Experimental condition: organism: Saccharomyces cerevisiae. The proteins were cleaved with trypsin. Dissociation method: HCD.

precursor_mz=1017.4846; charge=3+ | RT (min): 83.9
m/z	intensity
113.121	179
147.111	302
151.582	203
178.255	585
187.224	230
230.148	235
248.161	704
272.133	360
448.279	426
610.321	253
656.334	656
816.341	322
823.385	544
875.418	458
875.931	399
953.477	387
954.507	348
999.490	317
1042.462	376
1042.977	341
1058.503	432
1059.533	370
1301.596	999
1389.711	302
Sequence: RDGVLDSVTDQDSK(me)DSTYSMSSTLSLTK, very low; else RDGVLDSVTDQDSKD(me)STYSMSSTLSLTK, very low
The site of the modification is ambiguous.
Peak labels, taking the likeliest candidate: 1301.60 -> b12; 248.16 -> y2; 656.33 -> b6; 823.39 -> b15²⁺; 875.42 -> y16²⁺; 1058.50 -> b10; 448.28 -> y4; 1042.46 -> b19²⁺; 272.13 -> b2; 147.11 -> y1; 230.15 -> y2-H2O